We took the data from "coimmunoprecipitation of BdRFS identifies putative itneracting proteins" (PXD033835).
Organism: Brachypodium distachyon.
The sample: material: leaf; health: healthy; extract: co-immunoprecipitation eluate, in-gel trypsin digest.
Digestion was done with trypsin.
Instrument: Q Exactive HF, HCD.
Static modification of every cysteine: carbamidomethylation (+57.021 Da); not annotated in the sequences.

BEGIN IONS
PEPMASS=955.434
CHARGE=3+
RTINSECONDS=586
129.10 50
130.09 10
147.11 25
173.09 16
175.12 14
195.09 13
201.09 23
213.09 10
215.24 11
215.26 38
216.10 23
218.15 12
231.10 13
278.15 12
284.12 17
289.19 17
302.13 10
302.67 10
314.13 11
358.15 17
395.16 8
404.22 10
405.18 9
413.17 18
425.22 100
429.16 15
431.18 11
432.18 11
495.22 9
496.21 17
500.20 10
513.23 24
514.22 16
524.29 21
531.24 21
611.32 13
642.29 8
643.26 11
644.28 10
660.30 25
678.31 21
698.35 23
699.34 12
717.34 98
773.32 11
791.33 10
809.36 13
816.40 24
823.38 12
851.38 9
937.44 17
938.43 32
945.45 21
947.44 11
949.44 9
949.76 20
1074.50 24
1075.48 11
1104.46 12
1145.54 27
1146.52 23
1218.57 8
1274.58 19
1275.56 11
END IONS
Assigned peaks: [(147.11, "y1"), (218.15, "y2"), (289.19, "y3"), (404.22, "y4"), (717.34, "y7"), (816.40, "y8"), (945.45, "y9"), (1074.50, "y10"), (1145.54, "y11"), (1274.58, "y12"), (938.43, "y18++"), (201.09, "b2"), (302.13, "b3"), (431.18, "b4"), (495.22, "b9++"), (1104.46, "b10"), (129.10, "y1-H2O"), (130.09, "y1-NH3"), (699.34, "y7-H2O"), (284.12, "b3-H2O"), (413.17, "b4-H2O"), (514.22, "b5-H2O"), (643.26, "b6-H2O"), (851.38, "b16-H2O++"), (173.09, "a2"), (949.44, "parent-H2O+++"), (949.76, "parent-NH3+++"), (213.09, "int TE-H2O"), (231.10, "int TE"), (314.13, "int PSE"), (429.16, "int PSED"), (500.20, "int PSEDA")]
Proposed peptide: EATETEEAKDAETGKEAEEVPSEDAAK [almost certain]
Calculated monoisotopic mass: 2863.2731 Da
Intensity explained: 52%
Bond coverage: 15 of 26
Species: Brachypodium distachyon
Measured neutral mass: 2863.280 Da